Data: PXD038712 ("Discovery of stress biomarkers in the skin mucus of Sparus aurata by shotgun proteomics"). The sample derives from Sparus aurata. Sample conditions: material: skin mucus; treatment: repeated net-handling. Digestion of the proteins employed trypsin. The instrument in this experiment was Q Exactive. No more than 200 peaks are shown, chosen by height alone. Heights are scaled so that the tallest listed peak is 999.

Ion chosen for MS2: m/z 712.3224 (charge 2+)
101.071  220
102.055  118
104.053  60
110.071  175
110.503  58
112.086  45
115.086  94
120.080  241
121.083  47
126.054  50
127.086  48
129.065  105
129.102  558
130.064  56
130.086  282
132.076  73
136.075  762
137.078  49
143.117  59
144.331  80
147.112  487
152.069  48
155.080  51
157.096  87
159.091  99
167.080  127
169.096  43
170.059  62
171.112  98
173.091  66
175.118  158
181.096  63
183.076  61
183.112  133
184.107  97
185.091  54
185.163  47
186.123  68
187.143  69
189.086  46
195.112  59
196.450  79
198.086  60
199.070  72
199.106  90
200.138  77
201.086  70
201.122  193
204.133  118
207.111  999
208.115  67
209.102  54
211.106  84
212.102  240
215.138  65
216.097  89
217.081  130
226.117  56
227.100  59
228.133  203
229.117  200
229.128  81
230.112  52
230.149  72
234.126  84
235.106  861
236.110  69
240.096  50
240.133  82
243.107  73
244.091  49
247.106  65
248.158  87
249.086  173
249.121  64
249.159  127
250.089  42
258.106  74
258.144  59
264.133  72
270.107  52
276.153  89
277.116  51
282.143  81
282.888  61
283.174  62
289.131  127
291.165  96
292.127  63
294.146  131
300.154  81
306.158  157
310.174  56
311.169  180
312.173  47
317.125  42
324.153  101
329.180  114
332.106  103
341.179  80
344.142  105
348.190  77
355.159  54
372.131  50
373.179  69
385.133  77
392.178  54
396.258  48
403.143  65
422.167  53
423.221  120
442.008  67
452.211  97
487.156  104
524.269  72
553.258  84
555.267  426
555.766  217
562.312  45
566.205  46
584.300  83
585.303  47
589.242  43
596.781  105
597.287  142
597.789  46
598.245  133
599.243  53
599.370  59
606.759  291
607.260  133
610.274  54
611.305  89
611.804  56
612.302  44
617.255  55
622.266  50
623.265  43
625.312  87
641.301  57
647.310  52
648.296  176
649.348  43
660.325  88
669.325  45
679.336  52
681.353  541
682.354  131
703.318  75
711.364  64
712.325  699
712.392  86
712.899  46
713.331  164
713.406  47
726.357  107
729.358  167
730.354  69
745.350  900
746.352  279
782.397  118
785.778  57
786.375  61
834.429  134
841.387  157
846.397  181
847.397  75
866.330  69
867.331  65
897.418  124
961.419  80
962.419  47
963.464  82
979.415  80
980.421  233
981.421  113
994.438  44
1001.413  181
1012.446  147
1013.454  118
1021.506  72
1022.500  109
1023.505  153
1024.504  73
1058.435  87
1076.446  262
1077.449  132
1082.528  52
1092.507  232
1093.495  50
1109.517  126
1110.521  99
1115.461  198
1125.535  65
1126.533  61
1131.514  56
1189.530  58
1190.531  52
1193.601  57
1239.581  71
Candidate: AYIDDTPPEQM(ox)K
Match probability: 99%
Could also be: n/a
Modifications: oxidation on M11
Formula: C61H94N14O23S
Theoretical neutral mass: 1422.6337 Da
Precursor mass error: -2.4 ppm
Taxon: Sparus aurata
Measured neutral mass: 1422.630 Da
Residues the ladder does not order: A1-Y2, P8-Q10
Fragment matches: 101.071 [Q immonium], 102.055 [E immonium], 104.053 [M immonium], 129.102 [y1-H2O], 130.086 [y1-NH3], 136.075 [Y immonium], 137.078 [Y immonium isotope], 147.112 [y1], 207.111 [a2], 208.115 [a2 isotope], 230.149 [y2-CH4SO], 235.106 [b2], 236.110 [b2 isotope], 277.116 [y2-NH3], 294.146 [y2], 324.153 [internal PPE], 332.106 [internal DDT], 341.179 [y6-CH4SO 2+], 344.142 [internal IDD], 348.190 [b3], 355.159 [internal PEQ], 373.179 [y6 2+], 392.178 [internal YID], 452.211 [internal PPEQ], 584.300 [y5-CH4SO], 585.303 [y5-CH4SO isotope], 599.243 [internal PPEQM(ox)], 648.296 [y5], 681.353 [y6-CH4SO], 682.354 [y6-CH4SO isotope], 703.318 [precursor-H2O 2+], 745.350 [y6], 746.352 [y6 isotope], 782.397 [y7-CH4SO], 846.397 [y7], 847.397 [y7 isotope], 961.419 [y8], 962.419 [y8 isotope], 1012.446 [y9-CH4SO], 1013.454 [y9-CH4SO isotope], 1058.435 [y9-H2O], 1076.446 [y9], 1077.449 [y9 isotope], 1125.535 [y10-CH4SO], 1126.533 [y10-CH4SO isotope], 1189.530 [y10], 1190.531 [y10 isotope]
Probable second peptide in the scan: LNTILEDSGDDTK (2+), giving 228.133 [b2], 248.158 [y2], 329.180 [b3], 622.266 [y6], 866.330 [y8], 979.415 [y9]